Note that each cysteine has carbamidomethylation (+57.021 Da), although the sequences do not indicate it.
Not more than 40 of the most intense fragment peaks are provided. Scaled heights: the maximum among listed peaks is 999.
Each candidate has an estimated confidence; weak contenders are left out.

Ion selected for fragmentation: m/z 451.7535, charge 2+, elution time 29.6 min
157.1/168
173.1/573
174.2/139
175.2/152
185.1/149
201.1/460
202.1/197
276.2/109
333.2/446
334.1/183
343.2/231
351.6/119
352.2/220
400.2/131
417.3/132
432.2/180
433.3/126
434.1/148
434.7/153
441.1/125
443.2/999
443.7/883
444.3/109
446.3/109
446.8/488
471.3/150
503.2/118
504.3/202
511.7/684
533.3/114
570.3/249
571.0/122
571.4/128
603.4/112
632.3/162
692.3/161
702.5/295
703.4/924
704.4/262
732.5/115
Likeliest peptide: SIAQAVGTR
Estimated confidence: 0.99
Molecular formula: C37H67N13O13; Theoretical neutral mass: 901.4981 Da; Intensity explained: 47%; Bond coverage: 6 of 8; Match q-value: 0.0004; Taxon: Prymnesium parvum; Neutral mass: 901.492 Da; Stretches of unproven order: S1-I2, A3-Q4
What each peak is:
157.1/168 (y1-H2O)
173.1/573 (a2)
174.2/139 (none)
175.2/152 (y1)
185.1/149 (none)
201.1/460 (b2)
202.1/197 (none)
276.2/109 (y2)
333.2/446 (y3)
334.1/183 (none)
343.2/231 (none)
351.6/119 (none)
352.2/220 (none)
400.2/131 (b4)
417.3/132 (none)
432.2/180 (y4)
433.3/126 (none)
434.1/148 (none)
434.7/153 (none)
441.1/125 (none)
443.2/999 (parent-H2O 2+)
443.7/883 (parent-NH3 2+)
444.3/109 (none)
446.3/109 (none)
446.8/488 (none)
471.3/150 (b5)
503.2/118 (y5)
504.3/202 (none)
511.7/684 (none)
533.3/114 (none)
570.3/249 (b6)
571.0/122 (none)
571.4/128 (none)
603.4/112 (none)
632.3/162 (none)
692.3/161 (none)
702.5/295 (y7)
703.4/924 (none)
704.4/262 (none)
732.5/115 (none)

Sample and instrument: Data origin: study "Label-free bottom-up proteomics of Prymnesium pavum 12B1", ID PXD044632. The sample comes from Prymnesium parvum. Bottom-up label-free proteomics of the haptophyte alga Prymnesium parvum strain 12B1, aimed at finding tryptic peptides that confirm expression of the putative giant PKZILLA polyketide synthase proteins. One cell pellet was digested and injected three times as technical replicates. Digestion protease: trypsin. Mass spectrometer: Orbitrap Fusion. Fragmentation method: CID. Fragment masses are of low resolution, good to about 0.5 m/z.